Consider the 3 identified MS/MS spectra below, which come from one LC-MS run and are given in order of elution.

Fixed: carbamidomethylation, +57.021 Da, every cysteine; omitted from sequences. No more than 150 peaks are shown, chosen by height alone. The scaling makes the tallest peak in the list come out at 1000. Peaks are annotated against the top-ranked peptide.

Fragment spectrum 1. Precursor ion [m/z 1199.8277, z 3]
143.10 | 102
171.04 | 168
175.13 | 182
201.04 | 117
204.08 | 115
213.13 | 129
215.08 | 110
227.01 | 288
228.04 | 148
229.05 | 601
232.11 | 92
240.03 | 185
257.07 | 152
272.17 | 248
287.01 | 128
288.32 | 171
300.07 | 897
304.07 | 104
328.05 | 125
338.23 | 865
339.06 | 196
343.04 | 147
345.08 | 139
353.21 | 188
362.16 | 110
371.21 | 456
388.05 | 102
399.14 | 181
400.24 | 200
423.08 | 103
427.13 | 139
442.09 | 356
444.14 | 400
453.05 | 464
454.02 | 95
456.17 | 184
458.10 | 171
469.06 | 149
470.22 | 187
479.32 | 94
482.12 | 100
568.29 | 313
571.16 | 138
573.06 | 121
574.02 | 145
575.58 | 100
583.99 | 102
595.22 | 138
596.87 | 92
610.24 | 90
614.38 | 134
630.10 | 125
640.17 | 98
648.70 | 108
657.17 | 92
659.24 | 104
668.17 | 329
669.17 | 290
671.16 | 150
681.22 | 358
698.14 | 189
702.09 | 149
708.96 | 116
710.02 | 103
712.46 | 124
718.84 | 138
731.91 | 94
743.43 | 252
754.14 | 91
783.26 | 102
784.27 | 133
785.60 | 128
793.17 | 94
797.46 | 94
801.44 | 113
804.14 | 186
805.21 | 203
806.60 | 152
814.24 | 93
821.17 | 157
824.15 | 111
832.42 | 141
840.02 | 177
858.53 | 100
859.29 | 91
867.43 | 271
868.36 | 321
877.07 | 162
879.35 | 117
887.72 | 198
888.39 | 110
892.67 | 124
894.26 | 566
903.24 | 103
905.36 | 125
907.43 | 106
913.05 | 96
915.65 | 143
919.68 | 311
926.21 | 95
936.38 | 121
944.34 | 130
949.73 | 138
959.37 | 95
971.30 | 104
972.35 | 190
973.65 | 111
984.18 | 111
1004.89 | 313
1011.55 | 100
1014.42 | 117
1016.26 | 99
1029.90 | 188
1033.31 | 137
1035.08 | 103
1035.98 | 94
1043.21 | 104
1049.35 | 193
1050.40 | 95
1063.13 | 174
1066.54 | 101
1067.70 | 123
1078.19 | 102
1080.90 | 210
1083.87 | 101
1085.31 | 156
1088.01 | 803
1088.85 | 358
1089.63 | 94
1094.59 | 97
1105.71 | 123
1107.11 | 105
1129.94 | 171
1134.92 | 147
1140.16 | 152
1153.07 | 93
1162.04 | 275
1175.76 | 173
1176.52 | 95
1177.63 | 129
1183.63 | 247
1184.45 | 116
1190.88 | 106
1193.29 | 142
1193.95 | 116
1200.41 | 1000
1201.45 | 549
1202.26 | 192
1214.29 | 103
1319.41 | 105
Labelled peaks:
| m/z | ion |
|---|---|
| 175.13 | y1 +R |
| 338.23 | y2 +Y |
| 453.05 | y3 +D |
| 568.29 | y4 +D |
| 867.43 | y14^2 |
| 1088.01 | y18^2 |
| 229.05 | b2 +LD |
| 300.07 | b3 +A |
| 399.14 | b4 +V |
| 456.17 | b5 +G |
| 571.16 | b6 +D |
| 743.43 | b8 +GD |
| 272.17 | a3 |
| 919.68 | y7 or y23^3 |
| 454.02 | y3+i |
Best match: LDAVGDGDVEPEPEPDNDPELDNMDDHVDDYR
Match confidence: 0.90
PTMs: none | Precursor error: -0.9 ppm | Explained intensity: 21% | Order not fixed by the main ion series: L1-D2, G7-D8, V9-E14, P15-D18, P19-V28

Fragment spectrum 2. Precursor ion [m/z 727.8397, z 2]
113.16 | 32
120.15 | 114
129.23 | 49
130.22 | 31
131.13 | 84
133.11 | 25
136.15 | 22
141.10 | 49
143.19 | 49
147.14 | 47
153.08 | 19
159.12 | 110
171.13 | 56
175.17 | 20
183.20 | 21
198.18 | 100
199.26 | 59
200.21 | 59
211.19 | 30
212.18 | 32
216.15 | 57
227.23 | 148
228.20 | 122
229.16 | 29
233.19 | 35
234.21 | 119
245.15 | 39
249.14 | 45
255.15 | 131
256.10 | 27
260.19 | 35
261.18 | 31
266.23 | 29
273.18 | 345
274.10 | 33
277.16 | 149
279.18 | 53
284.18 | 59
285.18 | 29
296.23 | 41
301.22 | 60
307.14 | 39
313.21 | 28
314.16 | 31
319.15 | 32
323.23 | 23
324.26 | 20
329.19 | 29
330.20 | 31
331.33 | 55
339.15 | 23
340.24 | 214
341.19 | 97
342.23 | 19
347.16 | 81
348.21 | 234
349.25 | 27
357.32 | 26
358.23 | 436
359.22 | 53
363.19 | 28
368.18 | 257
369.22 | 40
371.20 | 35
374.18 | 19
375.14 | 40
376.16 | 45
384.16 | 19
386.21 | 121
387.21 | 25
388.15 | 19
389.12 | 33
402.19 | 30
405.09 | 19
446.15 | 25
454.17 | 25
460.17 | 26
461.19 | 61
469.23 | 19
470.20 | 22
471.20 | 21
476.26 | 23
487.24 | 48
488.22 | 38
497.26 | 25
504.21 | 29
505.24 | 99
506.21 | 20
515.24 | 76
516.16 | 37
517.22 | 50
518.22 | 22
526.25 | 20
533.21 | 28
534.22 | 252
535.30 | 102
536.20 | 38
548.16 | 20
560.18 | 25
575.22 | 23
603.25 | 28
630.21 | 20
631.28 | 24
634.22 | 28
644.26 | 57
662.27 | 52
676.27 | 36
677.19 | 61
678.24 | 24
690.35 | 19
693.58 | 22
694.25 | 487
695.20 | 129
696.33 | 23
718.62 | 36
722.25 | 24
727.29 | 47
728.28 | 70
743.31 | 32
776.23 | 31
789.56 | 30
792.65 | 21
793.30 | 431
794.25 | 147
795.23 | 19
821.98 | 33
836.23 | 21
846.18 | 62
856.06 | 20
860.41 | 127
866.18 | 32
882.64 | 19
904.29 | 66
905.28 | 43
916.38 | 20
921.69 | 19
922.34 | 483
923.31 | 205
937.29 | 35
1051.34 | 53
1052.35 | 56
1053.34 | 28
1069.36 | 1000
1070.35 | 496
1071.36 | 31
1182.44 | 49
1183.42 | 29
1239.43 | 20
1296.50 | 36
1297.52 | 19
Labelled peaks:
| m/z | ion |
|---|---|
| 147.14 | y1 +K |
| 234.21 | y2 +S |
| 348.21 | y3 +N |
| 534.22 | y4 +W |
| 694.25 | y5 +C |
| 793.30 | y6 +V |
| 922.34 | y7 +E |
| 1069.36 | y8 +F |
| 1296.50 | y11 +GGI |
| 273.18 | b4 |
| 386.21 | b5 +I |
| 533.21 | b6 +F |
| 662.27 | b7 +E |
| 330.20 | y3-H2O |
| 517.22 | y4-NH3 |
| 676.27 | y5-H2O |
| 141.10 | b2-H2O |
| 198.18 | b3-H2O |
| 255.15 | b4-H2O |
| 368.18 | b5-H2O |
| 515.24 | b6-H2O |
| 644.26 | b7-H2O |
| 743.31 | b8-H2O |
| 131.13 | a2 |
| 245.15 | a4 |
| 358.23 | a5 |
| 505.24 | a6 |
| 120.15 | imm(F) |
| 369.22 | b5-H2O+i |
| 387.21 | b5+i |
| 518.22 | y4-NH3+i |
| 535.30 | y4+i |
| 695.20 | y5+i |
| 794.25 | y6+i |
| 923.31 | y7+i |
| 1070.35 | y8+i |
| 1297.52 | y11+i |
Best match: GTGGIFEVCWNSK
Match confidence: 0.99
PTMs: only the fixed ones | Precursor error: -0.8 ppm | Explained intensity: 59% | Order not fixed by the main ion series: G1-T2

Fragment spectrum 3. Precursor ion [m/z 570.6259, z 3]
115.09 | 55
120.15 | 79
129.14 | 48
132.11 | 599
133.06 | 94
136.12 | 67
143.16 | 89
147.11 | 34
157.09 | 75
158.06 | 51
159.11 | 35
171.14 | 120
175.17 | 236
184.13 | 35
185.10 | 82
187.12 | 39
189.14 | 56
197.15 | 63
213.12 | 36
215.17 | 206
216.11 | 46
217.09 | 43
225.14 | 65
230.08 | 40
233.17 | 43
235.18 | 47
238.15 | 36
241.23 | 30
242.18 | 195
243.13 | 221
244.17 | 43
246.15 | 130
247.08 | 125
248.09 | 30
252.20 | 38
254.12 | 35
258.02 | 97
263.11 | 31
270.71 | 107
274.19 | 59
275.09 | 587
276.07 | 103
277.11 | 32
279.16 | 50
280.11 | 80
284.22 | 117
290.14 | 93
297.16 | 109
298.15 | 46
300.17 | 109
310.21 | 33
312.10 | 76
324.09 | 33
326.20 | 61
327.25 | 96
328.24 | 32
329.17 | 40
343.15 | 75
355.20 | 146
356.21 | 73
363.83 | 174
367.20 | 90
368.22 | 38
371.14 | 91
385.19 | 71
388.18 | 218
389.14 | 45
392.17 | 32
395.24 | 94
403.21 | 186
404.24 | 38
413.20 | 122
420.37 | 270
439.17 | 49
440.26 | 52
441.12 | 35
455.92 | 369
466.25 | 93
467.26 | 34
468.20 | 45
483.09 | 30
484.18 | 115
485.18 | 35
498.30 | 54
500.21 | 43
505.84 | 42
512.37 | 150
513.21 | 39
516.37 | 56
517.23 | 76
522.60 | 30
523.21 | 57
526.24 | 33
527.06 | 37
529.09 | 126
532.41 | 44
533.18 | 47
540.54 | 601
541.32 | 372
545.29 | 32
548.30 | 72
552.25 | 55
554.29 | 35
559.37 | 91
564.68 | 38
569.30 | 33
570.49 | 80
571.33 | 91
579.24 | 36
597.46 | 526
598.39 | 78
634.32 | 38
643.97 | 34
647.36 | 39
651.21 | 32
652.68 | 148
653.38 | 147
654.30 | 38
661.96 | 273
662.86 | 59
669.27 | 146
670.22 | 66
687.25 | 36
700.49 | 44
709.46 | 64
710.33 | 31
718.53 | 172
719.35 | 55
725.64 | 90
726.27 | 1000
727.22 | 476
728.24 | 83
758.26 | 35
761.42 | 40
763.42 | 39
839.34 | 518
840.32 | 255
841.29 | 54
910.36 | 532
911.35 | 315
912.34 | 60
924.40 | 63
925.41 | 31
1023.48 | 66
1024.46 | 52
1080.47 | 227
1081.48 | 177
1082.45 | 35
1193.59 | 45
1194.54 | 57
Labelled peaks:
| m/z | ion |
|---|---|
| 175.17 | y1 +R |
| 290.14 | y2 +D |
| 403.21 | y3 +L |
| 270.71 | y4^2 +H |
| 669.27 | y5 +E |
| 726.27 | y6 +G |
| 363.83 | y6^2 |
| 839.34 | y7 +I |
| 420.37 | y7^2 |
| 910.36 | y8 +A |
| 455.92 | y8^2 |
| 1080.47 | y10 +GL |
| 1193.59 | y11 +L |
| 597.46 | y11^2 |
| 661.96 | y12^2 +E |
| 718.53 | y13^2 +L |
| 275.09 | b2 +NC |
| 388.18 | b3 +L |
| 517.23 | b4 +E |
| 687.25 | b6 +LG |
| 258.02 | b2-NH3 |
| 371.14 | b3-NH3 |
| 512.37 | y9^2 or b10-H2O^2 |
| 540.54 | y10^2 or y4 |
| 389.14 | b3+i |
| 404.24 | y3+i |
| 727.22 | y6+i |
| 840.32 | y7+i |
| 911.35 | y8+i |
| 1081.48 | y10+i |
Best match: NCLELGLAIGEHLDR
Match confidence: 0.99
PTMs: only the fixed ones | Precursor error: -0.5 ppm | Explained intensity: 49% | Order not fixed by the main ion series: N1-C2

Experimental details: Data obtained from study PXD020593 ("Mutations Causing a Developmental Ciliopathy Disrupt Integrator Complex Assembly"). The study's record names Drosophila melanogaster and Homo sapiens. Protease for the digest: trypsin. Spectra from Orbitrap Fusion. Fragment m/z values are accurate only to about 0.5.